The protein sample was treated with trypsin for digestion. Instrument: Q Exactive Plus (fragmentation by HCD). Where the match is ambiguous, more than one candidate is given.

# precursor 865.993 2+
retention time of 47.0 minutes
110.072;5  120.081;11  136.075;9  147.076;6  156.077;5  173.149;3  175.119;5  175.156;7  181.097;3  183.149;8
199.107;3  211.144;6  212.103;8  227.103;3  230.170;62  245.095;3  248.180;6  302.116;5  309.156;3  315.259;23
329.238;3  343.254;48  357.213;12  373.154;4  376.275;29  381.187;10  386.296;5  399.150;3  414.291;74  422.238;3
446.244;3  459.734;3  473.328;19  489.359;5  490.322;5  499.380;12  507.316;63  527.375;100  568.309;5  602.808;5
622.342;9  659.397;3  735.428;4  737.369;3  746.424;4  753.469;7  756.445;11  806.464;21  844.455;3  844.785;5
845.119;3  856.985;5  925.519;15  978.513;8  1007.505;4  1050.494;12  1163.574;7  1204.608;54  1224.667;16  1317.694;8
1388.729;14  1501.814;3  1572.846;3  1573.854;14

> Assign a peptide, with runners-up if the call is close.
1. [TMT6plex]-IALPEGDALDMK[TMT6plex], 99%

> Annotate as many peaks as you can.
527.38	b3+
414.29	b2+
507.32	y2+
230.17	intact tag
1204.61	y9+
343.25	b1+
376.28	y1+
315.26	a1+
806.46	y5+
1224.67	b10+
925.52	b7+
1388.73	y11+
499.38	a3+
622.34	y3+
1317.69	y10+
978.51	y7+
183.15	internal LP-CO
753.47	b5+
211.14	internal LP
386.30	a2+
856.99	parent-H2O++
602.81	y9++
735.43	y4+
199.11	internal PE-CO
399.15	internal PEGD
227.10	internal PE

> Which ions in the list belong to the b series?
b1, b2, b3, b5, b7 and b10.

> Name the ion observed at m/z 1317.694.
m/z 1317.694 is y10+: the last 10 residues (LPEGDALDMK), charge 1+.

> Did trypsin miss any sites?
No missed sites.